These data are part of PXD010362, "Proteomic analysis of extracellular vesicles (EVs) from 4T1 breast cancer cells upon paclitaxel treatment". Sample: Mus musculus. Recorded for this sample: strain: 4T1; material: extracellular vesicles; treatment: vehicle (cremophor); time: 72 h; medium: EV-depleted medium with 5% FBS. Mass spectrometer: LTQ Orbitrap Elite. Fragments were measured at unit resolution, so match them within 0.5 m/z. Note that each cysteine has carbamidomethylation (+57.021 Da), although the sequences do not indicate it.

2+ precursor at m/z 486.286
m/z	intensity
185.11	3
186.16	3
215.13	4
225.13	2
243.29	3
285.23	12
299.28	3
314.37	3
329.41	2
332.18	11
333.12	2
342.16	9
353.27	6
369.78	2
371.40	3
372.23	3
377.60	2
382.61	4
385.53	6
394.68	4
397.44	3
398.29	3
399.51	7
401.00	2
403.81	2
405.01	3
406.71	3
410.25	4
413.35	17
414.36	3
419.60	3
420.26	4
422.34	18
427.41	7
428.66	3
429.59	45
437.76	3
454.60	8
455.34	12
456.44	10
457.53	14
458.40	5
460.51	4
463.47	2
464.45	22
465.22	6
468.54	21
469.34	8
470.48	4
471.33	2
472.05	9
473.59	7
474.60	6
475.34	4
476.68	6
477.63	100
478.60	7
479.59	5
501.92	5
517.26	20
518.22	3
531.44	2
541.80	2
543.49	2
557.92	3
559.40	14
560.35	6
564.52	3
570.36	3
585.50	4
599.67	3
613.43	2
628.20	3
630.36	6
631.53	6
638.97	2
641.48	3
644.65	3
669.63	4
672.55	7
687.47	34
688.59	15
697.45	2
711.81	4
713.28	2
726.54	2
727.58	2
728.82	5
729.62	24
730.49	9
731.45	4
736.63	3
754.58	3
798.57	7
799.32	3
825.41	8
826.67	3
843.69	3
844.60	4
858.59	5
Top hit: [Acetyl]-GGKGLGKGGAK (0.95)
Formula: C41H74N14O13 | Matched intensity: 34% | Species: Mus musculus | Residues whose order the peaks leave open: G1-K3, G6-K7, G9-A10
Interpreted peaks:
285.23  b3
332.18  y4
342.16  b4
413.35  b10^2
455.34  b5
477.63  p-H2O^2
517.26  y6
518.22  y6 iso1
630.36  y7
687.47  y8
688.59  y8 iso1
697.45  b8
825.41  b10